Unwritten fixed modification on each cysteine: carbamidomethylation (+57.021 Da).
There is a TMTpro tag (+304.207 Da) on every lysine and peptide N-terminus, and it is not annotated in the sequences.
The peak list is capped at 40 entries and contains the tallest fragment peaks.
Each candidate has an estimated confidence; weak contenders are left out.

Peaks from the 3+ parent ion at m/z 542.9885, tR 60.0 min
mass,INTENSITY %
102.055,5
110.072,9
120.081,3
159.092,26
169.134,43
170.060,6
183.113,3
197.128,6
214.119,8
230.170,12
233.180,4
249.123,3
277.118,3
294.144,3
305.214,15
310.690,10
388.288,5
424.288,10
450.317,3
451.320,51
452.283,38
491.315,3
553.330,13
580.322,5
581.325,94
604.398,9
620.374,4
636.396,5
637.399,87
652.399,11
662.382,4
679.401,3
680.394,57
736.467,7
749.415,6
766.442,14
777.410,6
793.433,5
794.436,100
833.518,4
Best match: FEVNPVWK
Assignment confidence: 0.99
Modified residues: only the fixed ones
Molecular formula: C66[13C]14H121N13[15N]4O18
Monoisotopic mass: 1625.9427 Da
Mass error: +0.6 ppm
Matched intensity: 87%
Bonds covered: 7 of 7
From protein: CTP synthase 1 (CTPS1, P17812)
Organism: Homo sapiens
Neutral mass: 1625.944 Da
Residues whose order the peaks leave open: none
Ion assignments: 794.436 b(4), 581.325 b(2), 637.399 y(2), 680.394 b(3), 451.320 y(1), 169.134 internal-PV-CO, 452.283 b(1), 159.092 imm W, 305.214 whole tag, 766.442 a(4), 553.330 a(2), 652.399 a(3), 424.288 a(1), 310.690 y(2)-NH3++, 214.119 internal-VN, 736.467 y(3), 197.128 internal-PV, 777.410 b(4)-NH3, 102.055 imm E, 620.374 y(2)-NH3, 833.518 y(4), 662.382 b(3)-H2O, 120.081 imm F

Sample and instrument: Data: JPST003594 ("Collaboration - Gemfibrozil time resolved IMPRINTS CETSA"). Sample: Homo sapiens. Sample details: strain: PC3; fraction: 17. Peptides were generated by digestion with trypsin. How were the spectra acquired? On Q Exactive, using HCD.